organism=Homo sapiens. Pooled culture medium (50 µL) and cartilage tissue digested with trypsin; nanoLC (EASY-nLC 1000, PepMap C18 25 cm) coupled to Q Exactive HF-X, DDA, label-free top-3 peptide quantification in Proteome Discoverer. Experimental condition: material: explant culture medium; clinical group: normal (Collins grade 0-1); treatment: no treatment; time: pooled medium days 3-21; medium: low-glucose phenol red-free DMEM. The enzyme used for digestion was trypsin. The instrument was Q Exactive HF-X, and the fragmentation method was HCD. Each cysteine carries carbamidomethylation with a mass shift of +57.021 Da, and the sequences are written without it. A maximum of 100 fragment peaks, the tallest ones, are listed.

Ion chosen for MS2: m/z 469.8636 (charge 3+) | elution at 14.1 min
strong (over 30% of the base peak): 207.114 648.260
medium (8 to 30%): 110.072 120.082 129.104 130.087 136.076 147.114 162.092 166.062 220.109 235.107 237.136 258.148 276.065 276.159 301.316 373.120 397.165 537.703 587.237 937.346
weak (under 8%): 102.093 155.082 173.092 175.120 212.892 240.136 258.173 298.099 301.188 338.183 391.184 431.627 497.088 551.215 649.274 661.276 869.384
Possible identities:
* SFVHCEPCDEK (confidence 99%)
Chemical formula: C58H86N16O21S2; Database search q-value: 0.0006; Protein match: Insulin-like growth factor-binding protein 5 (IGFBP5, P24593); Residues: 23-33; Protein's organism: Homo sapiens; Peptide ends: one end was not made by the enzyme
Marked peaks: imm H = 110.072, imm F = 120.082, y1-H2O = 129.104, y1-NH3 = 130.087, y1 = 147.114, a2 = 207.114, b2 = 235.107, int VH = 237.136, y2-H2O = 258.148, int CD = 276.065, y2 = 276.159, int HC = 298.099, int PCD = 373.120, y3 = 391.184, int VHC = 397.165, y8++ = 537.703, y4 = 551.215, y9++ = 587.237, y5 = 648.260, y7 = 937.346